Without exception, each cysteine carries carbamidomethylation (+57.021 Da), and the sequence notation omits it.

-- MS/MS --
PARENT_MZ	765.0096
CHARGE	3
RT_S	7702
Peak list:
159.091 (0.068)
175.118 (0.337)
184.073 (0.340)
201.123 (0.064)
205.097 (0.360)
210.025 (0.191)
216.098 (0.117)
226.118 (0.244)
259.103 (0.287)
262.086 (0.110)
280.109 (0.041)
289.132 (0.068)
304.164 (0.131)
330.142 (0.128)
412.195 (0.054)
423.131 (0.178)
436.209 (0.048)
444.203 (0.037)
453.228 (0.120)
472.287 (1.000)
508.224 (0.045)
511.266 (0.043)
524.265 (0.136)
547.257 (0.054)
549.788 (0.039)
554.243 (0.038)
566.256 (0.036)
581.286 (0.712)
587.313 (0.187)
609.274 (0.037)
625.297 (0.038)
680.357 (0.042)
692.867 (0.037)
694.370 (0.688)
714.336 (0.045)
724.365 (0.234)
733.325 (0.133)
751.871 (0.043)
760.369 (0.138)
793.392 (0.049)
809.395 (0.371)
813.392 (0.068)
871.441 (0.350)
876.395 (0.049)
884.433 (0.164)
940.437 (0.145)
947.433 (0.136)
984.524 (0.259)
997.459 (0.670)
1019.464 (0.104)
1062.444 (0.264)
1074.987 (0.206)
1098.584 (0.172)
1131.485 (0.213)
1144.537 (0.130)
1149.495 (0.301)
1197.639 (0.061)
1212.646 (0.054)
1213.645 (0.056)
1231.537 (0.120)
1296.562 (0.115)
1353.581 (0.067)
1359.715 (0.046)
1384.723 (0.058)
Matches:
1. (+43.01)-TGGAADRFGADSFGMDLGAFMR [fairly confident]
Modifications: carbamylation on the N-terminus; Monoisotopic mass: 2292.0052 Da; Precursor error: +0.8 ppm; Share of listed intensity explained: 51%; Backbone bonds with an ion: 14 of 21; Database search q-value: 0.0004; Organism: Salmo salar; Precursor neutral mass: 2292.007 Da; Stretches of unproven order: A5-G9, D11-S12, F20-M21
Identified fragments: 175.118 [y1]; 184.073 [b2-H2O]; 205.097 [internal FG]; 259.103 [b3]; 289.132 [y2-NH3]; 330.142 [b4]; 453.228 [y3]; 524.265 [y4]; 581.286 [y5]; 694.370 [y6]; 809.395 [y7]; 876.395 [b9]; 940.437 [y8]; 947.433 [b10]; 997.459 [y9]; 1074.987 [y21²⁺]; 1131.485 [b12-H2O]; 1144.537 [y10]; 1149.495 [b12]; 1296.562 [b13]; 1353.581 [b14]

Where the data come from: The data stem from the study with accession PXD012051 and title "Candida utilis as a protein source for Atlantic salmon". Species sampled: Salmo salar. Conditions of this sample: material: blood plasma. Cleaved with trypsin. Measured on Q Exactive.